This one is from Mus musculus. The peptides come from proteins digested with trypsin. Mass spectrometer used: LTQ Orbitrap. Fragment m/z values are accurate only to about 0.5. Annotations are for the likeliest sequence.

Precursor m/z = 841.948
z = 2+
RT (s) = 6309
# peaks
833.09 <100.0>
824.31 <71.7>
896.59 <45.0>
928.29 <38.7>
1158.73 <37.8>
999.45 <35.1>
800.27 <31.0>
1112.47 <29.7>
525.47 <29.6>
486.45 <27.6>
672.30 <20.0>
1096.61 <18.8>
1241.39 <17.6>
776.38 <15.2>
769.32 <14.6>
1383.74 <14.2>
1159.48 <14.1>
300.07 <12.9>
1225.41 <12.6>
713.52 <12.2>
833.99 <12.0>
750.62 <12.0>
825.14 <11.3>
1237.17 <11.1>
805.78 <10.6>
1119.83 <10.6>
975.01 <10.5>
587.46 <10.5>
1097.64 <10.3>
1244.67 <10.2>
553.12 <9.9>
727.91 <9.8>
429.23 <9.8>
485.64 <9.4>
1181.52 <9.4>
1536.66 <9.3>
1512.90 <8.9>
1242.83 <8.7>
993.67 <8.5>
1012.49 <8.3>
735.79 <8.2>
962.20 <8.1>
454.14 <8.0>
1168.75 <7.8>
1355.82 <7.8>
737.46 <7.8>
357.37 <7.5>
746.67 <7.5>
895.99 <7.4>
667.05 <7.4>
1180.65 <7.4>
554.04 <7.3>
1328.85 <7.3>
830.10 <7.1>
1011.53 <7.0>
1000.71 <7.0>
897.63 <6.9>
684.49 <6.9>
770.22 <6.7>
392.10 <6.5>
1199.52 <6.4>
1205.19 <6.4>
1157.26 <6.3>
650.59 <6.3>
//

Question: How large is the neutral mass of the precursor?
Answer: Mass (neutral) 1681.881 Da, computed as (m/z − 1.00728) × 2.

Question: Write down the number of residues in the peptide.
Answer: It has 14 residues.

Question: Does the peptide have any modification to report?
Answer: Yes. Modification entry: a heavy SILAC label on K14.

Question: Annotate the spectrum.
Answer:
y2	300.07
y3	429.23
b5-H2O	553.12
y5	672.30
b6	684.49
b7-H2O	737.46
y6	800.27
parent-H2O++	833.09
y7	928.29
y8	999.45
b9	1011.53
y9	1112.47
b10-NH3	1180.65
y10	1241.39
b12	1383.74
y13-H2O	1536.66

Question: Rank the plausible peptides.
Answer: QSILELAQQWGEFK[Label:13C(6)]
Confidence: 0.99
Competing matches: none in contention

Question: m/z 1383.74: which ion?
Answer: m/z: 1383.74 | Ion: b12 | Description: the first 12 residues (QSILELAQQWGE), charge 1+

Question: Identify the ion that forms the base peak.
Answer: The signal at m/z 833.09 is annotated parent-H2O++: the whole peptide after loss of water.

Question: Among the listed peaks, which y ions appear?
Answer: y2, y3, y5, y6, y7, y8, y9 and y10.